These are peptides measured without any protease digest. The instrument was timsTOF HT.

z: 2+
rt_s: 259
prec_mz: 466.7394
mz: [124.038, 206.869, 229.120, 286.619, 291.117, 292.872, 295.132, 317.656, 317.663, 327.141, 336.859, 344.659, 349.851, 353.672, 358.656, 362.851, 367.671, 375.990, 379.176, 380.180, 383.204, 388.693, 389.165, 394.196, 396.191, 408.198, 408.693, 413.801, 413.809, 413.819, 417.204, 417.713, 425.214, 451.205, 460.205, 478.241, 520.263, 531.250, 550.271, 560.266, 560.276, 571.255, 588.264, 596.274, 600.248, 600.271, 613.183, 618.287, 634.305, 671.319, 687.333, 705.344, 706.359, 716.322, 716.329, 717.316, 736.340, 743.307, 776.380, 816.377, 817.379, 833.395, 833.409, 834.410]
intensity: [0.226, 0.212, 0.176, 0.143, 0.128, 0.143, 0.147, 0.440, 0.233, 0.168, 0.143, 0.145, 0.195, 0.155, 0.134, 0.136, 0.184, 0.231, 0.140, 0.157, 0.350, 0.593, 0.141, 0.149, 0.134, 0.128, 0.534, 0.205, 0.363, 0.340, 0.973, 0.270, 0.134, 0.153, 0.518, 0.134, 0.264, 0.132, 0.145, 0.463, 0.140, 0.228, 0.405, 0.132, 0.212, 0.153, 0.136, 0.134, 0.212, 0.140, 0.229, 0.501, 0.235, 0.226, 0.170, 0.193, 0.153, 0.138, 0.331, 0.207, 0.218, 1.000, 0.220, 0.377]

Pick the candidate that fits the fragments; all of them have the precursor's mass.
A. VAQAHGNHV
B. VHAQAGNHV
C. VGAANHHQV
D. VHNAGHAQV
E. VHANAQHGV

C (VGAANHHQV).

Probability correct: 99%
Assignments: 383.204: y3; 520.263: y4; 634.305: y5; 317.656: y5²⁺; 705.344: y6; 776.380: y7; 388.693: y7²⁺; 833.395: y8; 417.204: y8²⁺; 550.271: b6; 687.333: b7; 408.198: b8²⁺; 229.120: y2-NH3; 344.659: y6-NH3²⁺; 380.180: y7-NH3²⁺; 816.377: y8-NH3; 408.693: y8-NH3²⁺; 396.191: b5-NH3; 389.165: int. NHH; 460.205: int. ANHH; 817.379: y8-NH3 isotope